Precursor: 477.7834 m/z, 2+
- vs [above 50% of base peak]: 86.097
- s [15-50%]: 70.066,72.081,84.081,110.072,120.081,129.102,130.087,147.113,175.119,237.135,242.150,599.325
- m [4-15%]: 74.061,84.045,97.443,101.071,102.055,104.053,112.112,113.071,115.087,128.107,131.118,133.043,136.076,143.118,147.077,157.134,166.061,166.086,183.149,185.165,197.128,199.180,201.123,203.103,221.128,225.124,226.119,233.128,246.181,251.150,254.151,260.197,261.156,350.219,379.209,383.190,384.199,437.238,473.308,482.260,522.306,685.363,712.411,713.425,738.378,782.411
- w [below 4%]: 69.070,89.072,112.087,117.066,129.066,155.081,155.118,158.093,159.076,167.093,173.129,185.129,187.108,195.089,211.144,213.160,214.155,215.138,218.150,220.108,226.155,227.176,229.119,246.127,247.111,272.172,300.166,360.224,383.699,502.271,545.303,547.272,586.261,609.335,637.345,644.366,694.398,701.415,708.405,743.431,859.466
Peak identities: 147.113 -> y(1) | 261.156 -> y(2) | 360.224 -> y(3) | 473.308 -> y(4) | 701.415 -> y(6) | 254.151 -> b(2) | 383.190 -> b(3) | 482.260 -> b(4) | 129.102 -> y(1)-H2O | 130.087 -> y(1)-NH3 | 112.112 -> a(1) | 226.155 -> a(2) | 72.081 -> Imm-V | 84.045 -> Imm-E-H2O | 84.081 -> Imm-K-NH3 | 86.097 -> Imm-L/I | 102.055 -> Imm-E
Ranking:
* (+26.02)-LNEVIVNK: 75%

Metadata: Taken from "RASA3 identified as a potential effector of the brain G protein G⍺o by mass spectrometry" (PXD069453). The sample derives from Mus musculus. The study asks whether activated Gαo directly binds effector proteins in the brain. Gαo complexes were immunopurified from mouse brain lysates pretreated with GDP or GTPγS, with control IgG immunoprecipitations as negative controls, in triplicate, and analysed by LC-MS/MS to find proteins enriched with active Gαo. Recorded for this sample: material: whole brain lysate immunoprecipitate; treatment: anti-Gαo IP, GDP; dose: 100 µM nucleotide; extract: gel plug in-gel tryptic digest. Protease: trypsin. Measured on Q Exactive Plus (HCD).